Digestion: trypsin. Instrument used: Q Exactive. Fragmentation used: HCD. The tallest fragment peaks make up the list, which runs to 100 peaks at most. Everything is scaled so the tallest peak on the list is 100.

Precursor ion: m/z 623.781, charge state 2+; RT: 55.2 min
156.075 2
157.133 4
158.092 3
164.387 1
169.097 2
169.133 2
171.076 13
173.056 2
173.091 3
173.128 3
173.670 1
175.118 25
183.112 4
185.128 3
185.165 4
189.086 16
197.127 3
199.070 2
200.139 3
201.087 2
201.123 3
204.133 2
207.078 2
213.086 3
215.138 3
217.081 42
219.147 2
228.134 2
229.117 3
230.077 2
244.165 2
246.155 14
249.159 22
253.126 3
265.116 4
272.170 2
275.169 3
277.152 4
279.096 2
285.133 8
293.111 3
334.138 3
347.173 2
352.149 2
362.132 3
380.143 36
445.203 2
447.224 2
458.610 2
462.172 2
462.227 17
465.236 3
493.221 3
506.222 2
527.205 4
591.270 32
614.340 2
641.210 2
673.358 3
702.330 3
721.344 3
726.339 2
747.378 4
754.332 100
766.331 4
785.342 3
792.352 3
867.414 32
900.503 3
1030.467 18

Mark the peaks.
y1+ +R	175.118
y2+ +A	246.155
y4+ +SE	462.227
y5+ +E	591.270
y6+ +Y	754.332
y7+ +I	867.414
y8+ +Y	1030.467
b2+ +TD	217.081
b3+ +Y	380.143
b4+ +I	493.221
y1-NH3+	158.092
y4-NH3+	445.203
b2-H2O+	199.070
b3-H2O+	362.132
a2+	189.086
a3+	352.149
int EA-CO	173.091
int EA	201.087
int YI-CO	249.159
int YE-CO	265.116
int YI	277.152
int DY	279.096
int YE	293.111

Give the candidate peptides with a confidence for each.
{"TDYIYESEAR": "secure, 99%"}

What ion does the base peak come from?
The signal at m/z 754.332 is annotated y6+: the last 6 residues (YESEAR), charge 1+.

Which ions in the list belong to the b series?
b2, b3 and b4.